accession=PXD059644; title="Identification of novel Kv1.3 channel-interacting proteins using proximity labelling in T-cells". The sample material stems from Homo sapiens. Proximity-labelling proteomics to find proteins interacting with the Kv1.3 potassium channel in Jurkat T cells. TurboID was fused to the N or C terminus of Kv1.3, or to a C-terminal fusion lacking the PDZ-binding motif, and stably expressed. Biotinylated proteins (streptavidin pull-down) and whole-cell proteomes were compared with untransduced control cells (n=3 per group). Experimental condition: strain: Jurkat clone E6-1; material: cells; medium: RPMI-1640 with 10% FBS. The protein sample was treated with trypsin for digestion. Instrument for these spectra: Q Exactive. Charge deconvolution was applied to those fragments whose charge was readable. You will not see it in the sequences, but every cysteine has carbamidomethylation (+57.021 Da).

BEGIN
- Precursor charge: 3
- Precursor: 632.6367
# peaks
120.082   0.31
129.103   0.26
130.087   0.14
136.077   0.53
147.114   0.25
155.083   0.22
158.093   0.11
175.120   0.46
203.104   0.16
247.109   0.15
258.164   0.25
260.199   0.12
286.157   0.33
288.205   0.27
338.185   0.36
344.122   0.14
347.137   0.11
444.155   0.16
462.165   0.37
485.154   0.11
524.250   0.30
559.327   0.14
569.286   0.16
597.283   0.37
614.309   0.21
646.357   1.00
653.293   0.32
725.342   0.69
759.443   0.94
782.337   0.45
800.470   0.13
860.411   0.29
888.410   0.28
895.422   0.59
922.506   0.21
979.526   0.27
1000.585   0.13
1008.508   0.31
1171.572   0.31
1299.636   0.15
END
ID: PGFTGHQYLLEEGEYR
Probability correct: 0.99
Formula: C86H122N22O27
Intensity explained: 51%
Organism: Homo sapiens
Residues the ladder does not order: P1-G2, F3-H6, G13-E14
Ions assigned: y1 (175.120), y2 (338.185), y4 (524.250), y5 (653.293), y6 (782.337), y7 (895.422), y8 (1008.508), y9 (1171.572), y10 (1299.636), b2 (155.083), b6 (597.283), b7 (725.342), b8 (888.410), y1-NH3 (158.093), a6 (569.286), a8 (860.411), immonium F (120.082), immonium Y (136.077)